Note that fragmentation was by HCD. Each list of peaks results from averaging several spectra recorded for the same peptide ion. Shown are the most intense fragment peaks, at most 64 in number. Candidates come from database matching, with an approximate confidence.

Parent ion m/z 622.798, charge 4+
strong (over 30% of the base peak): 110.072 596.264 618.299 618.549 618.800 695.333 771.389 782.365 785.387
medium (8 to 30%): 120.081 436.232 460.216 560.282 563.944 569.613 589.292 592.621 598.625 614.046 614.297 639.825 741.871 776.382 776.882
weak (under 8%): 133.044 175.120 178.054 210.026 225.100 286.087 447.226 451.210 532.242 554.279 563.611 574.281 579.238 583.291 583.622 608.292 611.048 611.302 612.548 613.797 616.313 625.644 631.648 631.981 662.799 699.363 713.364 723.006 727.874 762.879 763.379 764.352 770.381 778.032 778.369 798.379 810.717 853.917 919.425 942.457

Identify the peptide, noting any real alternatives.
RGISC[Carbamidomethyl]YRGLTGGFGSHSVC[Carbamidomethyl]GGFR
Assignment confidence: 99%

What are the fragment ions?
ion	m/z
y1	175.120
y4	436.232
y5	596.264
y6	695.333
y7	782.365
y8	919.425
y8 2+	460.216
y10 2+	532.242
y13 2+	662.799
y16 2+	798.379
y22 3+	778.032
b5	574.281
b7 2+	447.226
b12 2+	639.825
b13 2+	713.364
b14 2+	741.871
b15 2+	785.387
b16 2+	853.917
b16 3+	569.613
b17 3+	598.625
b18 3+	631.648
b21 3+	723.006
y5-NH3	579.238
y7-H2O	764.352
y8-H2O 2+	451.210
b15-H2O 2+	776.382
precursor-H2O 4+	618.299
precursor-NH3 4+	618.549
internal SH	225.100
immonium H	110.072
immonium F	120.081
immonium C(cam)	133.044
precursor-NH3 4+ M+1	618.800
b18 3+ M+1	631.981
b15-H2O 2+ M+1	776.882
y22 3+ M+1	778.369

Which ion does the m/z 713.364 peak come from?
It is b13 2+ at m/z 713.364: the first 13 residues (RGISCYRGLTGGF), charge 2+.

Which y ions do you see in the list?
y1, y4, y5, y6, y7, y8, y10, y13, y16 and y22.